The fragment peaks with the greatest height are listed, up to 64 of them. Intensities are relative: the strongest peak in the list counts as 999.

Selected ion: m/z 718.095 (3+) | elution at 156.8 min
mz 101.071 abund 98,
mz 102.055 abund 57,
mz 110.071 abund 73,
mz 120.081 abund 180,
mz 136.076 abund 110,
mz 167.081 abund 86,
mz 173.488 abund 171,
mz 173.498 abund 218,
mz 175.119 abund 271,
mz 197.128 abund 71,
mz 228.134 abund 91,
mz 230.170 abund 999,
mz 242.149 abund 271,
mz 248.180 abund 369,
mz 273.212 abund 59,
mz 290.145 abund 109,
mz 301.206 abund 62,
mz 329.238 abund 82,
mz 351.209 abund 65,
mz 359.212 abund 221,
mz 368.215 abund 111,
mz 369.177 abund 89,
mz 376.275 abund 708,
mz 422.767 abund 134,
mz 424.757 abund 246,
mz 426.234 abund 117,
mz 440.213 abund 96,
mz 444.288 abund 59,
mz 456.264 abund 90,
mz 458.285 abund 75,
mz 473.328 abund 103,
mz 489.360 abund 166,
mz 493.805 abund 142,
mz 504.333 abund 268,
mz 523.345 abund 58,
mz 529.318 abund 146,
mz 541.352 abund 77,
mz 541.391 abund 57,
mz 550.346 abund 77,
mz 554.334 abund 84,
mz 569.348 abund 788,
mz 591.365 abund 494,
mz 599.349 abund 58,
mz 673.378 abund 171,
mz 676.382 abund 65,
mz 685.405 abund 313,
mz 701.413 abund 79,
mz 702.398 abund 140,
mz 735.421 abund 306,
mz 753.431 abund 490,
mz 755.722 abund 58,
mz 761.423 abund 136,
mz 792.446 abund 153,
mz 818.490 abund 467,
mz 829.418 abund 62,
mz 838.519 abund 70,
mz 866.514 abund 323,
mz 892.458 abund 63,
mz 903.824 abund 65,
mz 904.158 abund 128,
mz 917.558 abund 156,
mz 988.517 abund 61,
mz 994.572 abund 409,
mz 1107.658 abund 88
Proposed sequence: (tmt)-EPLPSLQLQVVQSQK(tmt) [firm]
Mods: a TMT 6/10/11-plex tag on the N-terminus and a TMT 6/10/11-plex tag on K15
Formula: C91[13C]8H168N22[15N]2O28
Monoisotopic mass: 2151.2669 Da
Backbone bonds with an ion: 12 of 14
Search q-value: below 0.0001
Residues the ladder does not order: P4-S5, V11-Q12
Fragment assignments: 101.071 imm Q, 102.055 imm E, 228.134 internal QV, 230.170 cleaved tag, 242.149 internal LQ, 351.209 y4-H2O++, 359.212 b1+, 376.275 y1+, 426.234 internal PSLQ, 456.264 b2+, 504.333 y2+, 541.352 a3+, 569.348 b3+, 591.365 y3+, 701.413 y4-H2O+, 702.398 y4-NH3+, 735.421 b5-H2O+, 753.431 b5+, 818.490 y5+, 838.519 a6+, 866.514 b6+, 917.558 y6+, 994.572 b7+, 1107.658 b8+

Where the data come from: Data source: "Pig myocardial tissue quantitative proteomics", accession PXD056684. The sample was obtained from Sus scrofa domesticus. Sample conditions: strain: Large White; material: myocardial tissue. The digestion used trypsin. The spectra come from Orbitrap Fusion, and fragmentation was by HCD.